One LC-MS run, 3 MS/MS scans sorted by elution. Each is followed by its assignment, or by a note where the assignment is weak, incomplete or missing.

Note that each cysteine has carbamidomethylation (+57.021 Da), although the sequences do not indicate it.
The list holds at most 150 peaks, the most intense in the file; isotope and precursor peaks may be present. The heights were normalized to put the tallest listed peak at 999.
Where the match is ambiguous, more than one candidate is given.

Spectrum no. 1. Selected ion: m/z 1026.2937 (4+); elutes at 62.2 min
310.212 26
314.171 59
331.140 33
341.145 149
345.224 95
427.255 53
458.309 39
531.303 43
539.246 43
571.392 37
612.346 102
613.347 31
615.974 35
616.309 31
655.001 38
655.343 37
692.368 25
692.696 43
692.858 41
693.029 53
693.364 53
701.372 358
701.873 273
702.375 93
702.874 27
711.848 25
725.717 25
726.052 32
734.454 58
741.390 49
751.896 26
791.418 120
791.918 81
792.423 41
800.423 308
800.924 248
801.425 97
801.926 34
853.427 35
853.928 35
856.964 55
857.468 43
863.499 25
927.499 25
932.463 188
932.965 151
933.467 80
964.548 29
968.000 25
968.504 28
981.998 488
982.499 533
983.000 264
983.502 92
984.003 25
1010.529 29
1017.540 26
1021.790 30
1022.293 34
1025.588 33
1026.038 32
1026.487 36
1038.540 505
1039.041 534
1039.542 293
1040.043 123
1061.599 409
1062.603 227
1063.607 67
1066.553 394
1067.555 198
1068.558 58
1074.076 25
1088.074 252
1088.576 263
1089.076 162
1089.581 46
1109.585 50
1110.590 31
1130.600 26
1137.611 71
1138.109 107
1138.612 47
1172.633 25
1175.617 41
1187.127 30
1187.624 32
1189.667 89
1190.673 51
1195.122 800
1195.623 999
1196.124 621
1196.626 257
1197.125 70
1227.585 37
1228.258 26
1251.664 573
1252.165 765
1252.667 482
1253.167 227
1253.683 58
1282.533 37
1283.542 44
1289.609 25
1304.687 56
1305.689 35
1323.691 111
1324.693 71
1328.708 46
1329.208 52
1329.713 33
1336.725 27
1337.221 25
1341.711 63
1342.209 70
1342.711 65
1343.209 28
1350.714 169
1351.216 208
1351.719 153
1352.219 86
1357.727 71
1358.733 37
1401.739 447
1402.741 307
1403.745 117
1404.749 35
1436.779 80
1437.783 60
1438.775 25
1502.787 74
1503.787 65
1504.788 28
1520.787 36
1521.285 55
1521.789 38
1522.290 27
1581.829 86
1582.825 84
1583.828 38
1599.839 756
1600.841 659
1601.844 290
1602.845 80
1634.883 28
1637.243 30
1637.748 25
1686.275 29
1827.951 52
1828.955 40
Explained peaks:
mz,ion
1195.623,b23²⁺ isotope
1195.122,b23²⁺
1252.165,b24²⁺ isotope
1599.839,y14
1600.841,y14 isotope
1196.124,b23²⁺ 2nd isotope
1251.664,b24²⁺
1039.041,b20²⁺ isotope
982.499,b19²⁺ isotope
1038.540,b20²⁺
981.998,b19²⁺
1252.667,b24²⁺ 2nd isotope
1401.739,y12
1061.599,y9
1066.553,b10
701.372,y12²⁺
800.423,y14²⁺
1402.741,y12 isotope
1039.542,b20²⁺ 2nd isotope
1601.844,y14 2nd isotope
701.873,y12²⁺ isotope
983.000,b19²⁺ 2nd isotope
1088.576,b21²⁺ isotope
1196.626,b23²⁺ 3rd isotope
1088.074,b21²⁺
800.924,y14²⁺ isotope
1062.603,y9 isotope
1253.167,b24²⁺ 3rd isotope
1351.216,b26²⁺ isotope
1067.555,b10 isotope
932.463,b18²⁺
1350.714,b26²⁺
1089.076,b21²⁺ 2nd isotope
1351.719,b26²⁺ 2nd isotope
932.965,b18²⁺ isotope
341.145,int PDQ
1040.043,b20²⁺ 3rd isotope
791.418,y14-H2O²⁺
1403.745,y12 2nd isotope
1138.109,b22²⁺ isotope
612.346,b6
801.425,y14²⁺ 2nd isotope
345.224,y3
702.375,y12²⁺ 2nd isotope
983.502,b19²⁺ 3rd isotope
1189.667,y10
1581.829,y14-H2O
1352.219,b26²⁺ 3rd isotope
1582.825,y14-H2O isotope
791.918,y14-H2O²⁺ isotope
1602.845,y14 3rd isotope
933.467,b18²⁺ 2nd isotope
1502.787,y13
1137.611,b22²⁺
1342.209,b26-H2O²⁺ isotope
1063.607,y9 2nd isotope
1503.787,y13 isotope
1342.711,b26-H2O²⁺ 2nd isotope
1341.711,b26-H2O²⁺
314.171,int VVD
1068.558,b10 2nd isotope
734.454,y6
1304.687,y11
1521.285,b29²⁺ isotope
856.964,y15²⁺
693.029,b20³⁺ isotope
693.364,b20³⁺ 2nd isotope
427.255,int LVVD
1827.951,y16
1190.673,y10 isotope
741.390,b7
1138.612,b22²⁺ 2nd isotope
1089.581,b21²⁺ 3rd isotope
857.468,y15²⁺ isotope
692.696,b20³⁺
539.246,int PTPDQ
531.303,y9²⁺
792.423,y14-H2O²⁺ 2nd isotope
692.858,y12-NH3²⁺
1828.955,y16 isotope
458.309,y4
1521.789,b29²⁺ 2nd isotope
1583.828,y14-H2O 2nd isotope
655.001,b19³⁺
571.392,y5
1520.787,b29²⁺
1305.689,y11 isotope
853.427,b16²⁺
1404.749,y12 3rd isotope
853.928,b16²⁺ isotope
801.926,y14²⁺ 3rd isotope
726.052,b21³⁺ isotope
1026.038,precursor⁴⁺
613.347,b6 isotope
1021.790,precursor-NH3⁴⁺
964.548,y8
1504.788,y13 2nd isotope
1343.209,b26-H2O²⁺ 3rd isotope
702.874,y12²⁺ 3rd isotope
1522.290,b29²⁺ 3rd isotope
751.896,y13²⁺
725.717,b21³⁺
692.368,y12-H2O²⁺
1172.633,y10-NH3
863.499,y7
Peptide call: AGLRVDEPIDPAREGETGVLVVDLPTPDQPTEYLLGLR selected as M+1 (very strong, 99%)
Chemical formula: C181H294N48O60 | Theoretical neutral mass: 4100.1430 Da | Bonds covered: 22 of 37 | Precursor neutral mass: 4101.146 Da (M+1 peak)

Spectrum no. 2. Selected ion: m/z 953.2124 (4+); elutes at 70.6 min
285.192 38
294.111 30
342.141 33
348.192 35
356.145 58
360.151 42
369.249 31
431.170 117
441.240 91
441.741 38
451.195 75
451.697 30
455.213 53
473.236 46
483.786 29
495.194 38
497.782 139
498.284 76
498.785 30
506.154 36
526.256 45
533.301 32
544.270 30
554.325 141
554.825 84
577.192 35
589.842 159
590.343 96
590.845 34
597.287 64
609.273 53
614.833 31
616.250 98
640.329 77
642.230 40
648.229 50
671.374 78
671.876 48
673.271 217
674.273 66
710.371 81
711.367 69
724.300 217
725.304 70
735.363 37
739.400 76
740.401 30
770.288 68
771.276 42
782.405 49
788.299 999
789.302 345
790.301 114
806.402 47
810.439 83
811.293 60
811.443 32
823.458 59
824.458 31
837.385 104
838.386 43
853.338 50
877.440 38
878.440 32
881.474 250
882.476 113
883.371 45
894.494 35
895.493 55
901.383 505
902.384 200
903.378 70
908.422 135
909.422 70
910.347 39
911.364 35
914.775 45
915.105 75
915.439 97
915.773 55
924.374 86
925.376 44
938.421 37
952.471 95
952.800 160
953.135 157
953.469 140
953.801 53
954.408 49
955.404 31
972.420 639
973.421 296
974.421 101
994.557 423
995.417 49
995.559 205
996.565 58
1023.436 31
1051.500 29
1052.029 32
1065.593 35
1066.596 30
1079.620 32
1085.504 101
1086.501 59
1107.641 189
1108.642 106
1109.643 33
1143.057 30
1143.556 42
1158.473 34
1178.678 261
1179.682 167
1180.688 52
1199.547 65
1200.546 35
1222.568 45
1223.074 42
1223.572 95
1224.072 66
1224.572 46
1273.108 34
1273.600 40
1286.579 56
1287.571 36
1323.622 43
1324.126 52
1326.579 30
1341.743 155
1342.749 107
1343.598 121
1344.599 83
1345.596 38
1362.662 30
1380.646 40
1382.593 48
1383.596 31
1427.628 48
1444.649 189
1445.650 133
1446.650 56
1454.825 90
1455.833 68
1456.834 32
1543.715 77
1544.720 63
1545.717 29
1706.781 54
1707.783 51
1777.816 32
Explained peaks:
mz,ion
788.299,y7
972.420,y9
901.383,y8
994.557,b10
789.302,y7 isotope
973.421,y9 isotope
1178.678,b12
881.474,b9
724.300,y7-CH4SO
673.271,y6
995.559,b10 isotope
902.384,y8 isotope
1107.641,b11
1444.649,y14
1179.682,b12 isotope
589.842,b12²⁺
1341.743,b13
554.325,b11²⁺
497.782,b10²⁺
908.422,y9-CH4SO
1445.650,y14 isotope
1343.598,y13
431.170,y3
790.301,y7 2nd isotope
882.476,b9 isotope
1342.749,b13 isotope
1108.642,b11 isotope
837.385,y8-CH4SO
1085.504,y10
974.421,y9 2nd isotope
616.250,y5
590.343,b12²⁺ isotope
441.240,b9²⁺
1454.825,b14
554.825,b11²⁺ isotope
1344.599,y13 isotope
810.439,b8
671.374,b13²⁺
1543.715,y15
640.329,b6
498.284,b10²⁺ isotope
739.400,b7
451.195,y8²⁺
725.304,y7-CH4SO isotope
909.422,y9-CH4SO isotope
1455.833,b14 isotope
674.273,y6 isotope
1199.547,y11
597.287,int PEEVAA
1544.720,y15 isotope
1086.501,y10 isotope
356.145,int PEE
996.565,b10 2nd isotope
1286.579,y12
1446.650,y14 2nd isotope
1706.781,y16
455.213,int PEEV
609.273,y6-CH4SO
1180.688,b12 2nd isotope
1707.783,y16 isotope
1427.628,y14-NH3
671.876,b13²⁺ isotope
838.386,y8-CH4SO isotope
771.276,y7-NH3
360.151,int TGSN
1380.646,y14-CH4SO
441.741,b9²⁺ isotope
285.192,b3
1345.596,y13 2nd isotope
1287.571,y12 isotope
506.154,int CSEE
348.192,int IAY
1200.546,y11 isotope
590.845,b12²⁺ 2nd isotope
1109.643,b11 2nd isotope
1456.834,b14 2nd isotope
811.443,b8 isotope
1777.816,y17
369.249,int AALI
1326.579,y13-NH3
451.697,y8²⁺ isotope
498.785,b10²⁺ 2nd isotope
740.401,b7 isotope
294.111,y2
1545.717,y15 2nd isotope
Peptide call: VGKPEEVAALIAYLCSEEAAYVTGSNIAIN(deam)GGQHM(ox)Q selected as M+2 (strong, 90%)
Chemical formula: C164H259N43O57S2 | Theoretical neutral mass: 3806.8131 Da | Bonds covered: 25 of 35 | Precursor neutral mass: 3808.820 Da (M+2 peak)

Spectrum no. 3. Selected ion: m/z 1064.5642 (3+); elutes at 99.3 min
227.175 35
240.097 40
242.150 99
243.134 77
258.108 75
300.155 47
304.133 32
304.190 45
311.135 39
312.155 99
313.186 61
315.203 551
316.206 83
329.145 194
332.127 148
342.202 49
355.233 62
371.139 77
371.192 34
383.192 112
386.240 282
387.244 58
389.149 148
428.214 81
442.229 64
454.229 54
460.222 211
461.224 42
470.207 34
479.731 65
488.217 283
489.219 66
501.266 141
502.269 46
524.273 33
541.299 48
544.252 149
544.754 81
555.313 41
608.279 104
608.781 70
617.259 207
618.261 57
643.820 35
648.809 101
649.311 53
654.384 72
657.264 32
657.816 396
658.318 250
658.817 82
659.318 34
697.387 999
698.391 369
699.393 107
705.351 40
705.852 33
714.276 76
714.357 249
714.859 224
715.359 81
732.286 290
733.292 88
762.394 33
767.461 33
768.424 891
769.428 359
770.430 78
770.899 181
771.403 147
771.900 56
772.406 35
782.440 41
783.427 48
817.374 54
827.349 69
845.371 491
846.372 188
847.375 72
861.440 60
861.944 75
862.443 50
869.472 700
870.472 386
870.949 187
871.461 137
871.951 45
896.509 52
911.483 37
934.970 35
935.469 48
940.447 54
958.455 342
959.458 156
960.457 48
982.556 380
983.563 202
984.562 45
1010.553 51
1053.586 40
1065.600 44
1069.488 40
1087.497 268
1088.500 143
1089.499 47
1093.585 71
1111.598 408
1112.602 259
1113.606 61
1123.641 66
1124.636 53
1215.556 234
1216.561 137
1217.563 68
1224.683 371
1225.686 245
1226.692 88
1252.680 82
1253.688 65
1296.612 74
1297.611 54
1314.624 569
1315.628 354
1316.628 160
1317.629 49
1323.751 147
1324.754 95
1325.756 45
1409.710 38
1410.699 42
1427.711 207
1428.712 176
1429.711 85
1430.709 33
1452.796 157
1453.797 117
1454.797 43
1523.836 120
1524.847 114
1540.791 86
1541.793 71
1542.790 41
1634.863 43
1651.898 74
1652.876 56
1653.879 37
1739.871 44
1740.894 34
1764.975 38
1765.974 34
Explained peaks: nothing assigned
Peptide call: not identified
Precursor neutral mass: 3190.671 Da

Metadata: The biological source of the sample is Cupriavidus necator H16. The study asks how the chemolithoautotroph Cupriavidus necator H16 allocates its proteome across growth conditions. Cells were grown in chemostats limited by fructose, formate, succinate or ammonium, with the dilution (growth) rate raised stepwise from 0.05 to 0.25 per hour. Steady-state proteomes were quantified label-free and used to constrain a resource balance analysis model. Sample details: strain: H16 (DSM 428); genome: GCA_000009285.2; material: whole cells; setting: chemostat steady state; medium: minimal medium, ammonium limitation (fructose carbon source); dilution rate: 0.25 per hour. The proteins underwent trypsin digestion. Tandem mass spectra were obtained on Q Exactive HF by means of HCD fragmentation.